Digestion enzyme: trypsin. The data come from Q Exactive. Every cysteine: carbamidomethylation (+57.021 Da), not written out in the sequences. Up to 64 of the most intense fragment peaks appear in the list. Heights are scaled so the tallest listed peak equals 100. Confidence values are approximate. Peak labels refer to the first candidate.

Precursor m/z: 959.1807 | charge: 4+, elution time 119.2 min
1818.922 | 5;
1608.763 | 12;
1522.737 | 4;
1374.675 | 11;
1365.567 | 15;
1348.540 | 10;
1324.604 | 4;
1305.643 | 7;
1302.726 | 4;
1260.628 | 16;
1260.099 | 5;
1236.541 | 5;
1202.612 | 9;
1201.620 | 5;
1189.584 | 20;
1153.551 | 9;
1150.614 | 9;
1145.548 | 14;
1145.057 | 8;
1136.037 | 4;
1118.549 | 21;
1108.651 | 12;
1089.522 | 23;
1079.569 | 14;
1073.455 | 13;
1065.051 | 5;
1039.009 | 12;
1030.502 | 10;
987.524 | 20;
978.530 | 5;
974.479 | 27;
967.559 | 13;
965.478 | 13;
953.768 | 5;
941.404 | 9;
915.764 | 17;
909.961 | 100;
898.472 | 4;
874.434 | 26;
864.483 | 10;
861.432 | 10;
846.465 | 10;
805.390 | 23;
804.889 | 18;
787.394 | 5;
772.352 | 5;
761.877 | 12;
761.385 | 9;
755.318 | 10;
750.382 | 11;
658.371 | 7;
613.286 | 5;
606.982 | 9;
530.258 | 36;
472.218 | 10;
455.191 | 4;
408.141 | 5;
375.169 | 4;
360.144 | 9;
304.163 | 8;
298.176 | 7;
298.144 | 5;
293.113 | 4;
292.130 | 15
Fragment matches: {"292.130": "int(YQ)", "293.113": "int(YE)", "298.176": "int(PLS)", "304.163": "y2", "360.144": "int(TEE)", "408.141": "int(DYE)", "455.191": "b5-NH3", "472.218": "b5", "530.258": "y4", "606.982": "y16+++", "755.318": "b7-NH3", "761.385": "y13++", "772.352": "b7", "787.394": "y6", "804.889": "y14++", "805.390": "y14++ iso1", "861.432": "y15++", "874.434": "y7", "909.961": "y16++", "941.404": "b8-NH3", "965.478": "y17-H2O++", "974.479": "y17++", "987.524": "y8", "1030.502": "y18-NH3++", "1039.009": "y18++", "1073.455": "b9", "1089.522": "y19++", "1118.549": "y9", "1145.057": "y20-NH3++", "1153.551": "y20++", "1189.584": "y10", "1260.628": "y11", "1348.540": "b11-NH3", "1365.567": "b11", "1374.675": "y12", "1608.763": "y14", "1818.922": "y16"}
Top candidate: ATGNQWNWDYEYQTEEPLSFNAAMLSEKPEER
ID confidence: 99%
Theoretical neutral mass: 3832.6951 Da; Error: -0.4 ppm; Bond coverage: 21 of 31; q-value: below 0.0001; Neutral mass: 3832.694 Da; Order not fixed by the main ion series: A1-Q5, W6-N7, W8-D9, Y10-E11, E27-K28, P29-E30, E31-R32